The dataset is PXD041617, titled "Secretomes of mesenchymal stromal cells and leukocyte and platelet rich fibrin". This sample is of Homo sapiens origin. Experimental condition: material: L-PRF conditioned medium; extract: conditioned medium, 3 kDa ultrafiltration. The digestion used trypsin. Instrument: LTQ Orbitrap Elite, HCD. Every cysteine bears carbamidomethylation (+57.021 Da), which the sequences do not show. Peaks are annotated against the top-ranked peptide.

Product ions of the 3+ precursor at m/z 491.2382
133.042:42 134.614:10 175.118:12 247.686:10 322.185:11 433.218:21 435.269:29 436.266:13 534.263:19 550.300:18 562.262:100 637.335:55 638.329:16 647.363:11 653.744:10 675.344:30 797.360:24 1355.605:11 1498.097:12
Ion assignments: 175.118 is y1+ +R, 322.185 is y2+ +F, 435.269 is y3+ +L, 550.300 is y4+ +D, 637.335 is y5+ +S, 797.360 is y6+ +C, 433.218 is b3+ +RFE, 562.262 is b4+ +E, 675.344 is b5+ +L, 534.263 is a4+, 133.042 is imm. C(cam)
Likeliest peptide: RFEELCSDLFR
Confidence: 99%
Alternative assignments: n/a
Theoretical neutral mass: 1470.6925 Da
Share of listed intensity explained: 79%
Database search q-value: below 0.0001
Observed mass: 1470.693 Da